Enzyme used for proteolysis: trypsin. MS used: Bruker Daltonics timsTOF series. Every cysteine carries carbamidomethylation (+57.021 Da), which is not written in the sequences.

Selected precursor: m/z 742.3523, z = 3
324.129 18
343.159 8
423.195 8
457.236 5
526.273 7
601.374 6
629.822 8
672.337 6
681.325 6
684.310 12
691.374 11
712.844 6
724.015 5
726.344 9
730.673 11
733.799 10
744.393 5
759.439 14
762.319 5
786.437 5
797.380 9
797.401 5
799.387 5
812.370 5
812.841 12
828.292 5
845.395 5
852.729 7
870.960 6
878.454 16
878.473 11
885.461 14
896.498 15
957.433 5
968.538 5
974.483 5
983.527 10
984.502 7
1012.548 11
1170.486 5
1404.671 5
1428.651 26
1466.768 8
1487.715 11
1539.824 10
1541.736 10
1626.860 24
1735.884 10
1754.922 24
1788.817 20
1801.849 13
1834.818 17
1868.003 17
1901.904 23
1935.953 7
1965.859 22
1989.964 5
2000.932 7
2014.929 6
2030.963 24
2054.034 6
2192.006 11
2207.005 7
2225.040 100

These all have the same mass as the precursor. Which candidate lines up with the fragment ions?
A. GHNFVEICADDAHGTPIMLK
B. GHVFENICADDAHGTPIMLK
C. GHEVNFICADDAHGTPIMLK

Option C: GHEVNFICADDAHGTPIMLK. Matched fragment ions of the b and y series: 14 for A, 14 for B and 17 for C.

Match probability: 0.99
Peak assignments:
y5: 601.374
y7: 759.439
y8: 896.498
y13: 1428.651
y14: 1541.736
y17: 1901.904
y18: 2030.963
b3: 324.129
b4: 423.195
b6: 684.310
b7: 797.401
b8: 957.433
b13 2+: 733.799
b14 2+: 762.319
b15 2+: 812.841
b17: 1834.818
b18: 1965.859
precursor: 2225.040
internal EVN: 343.159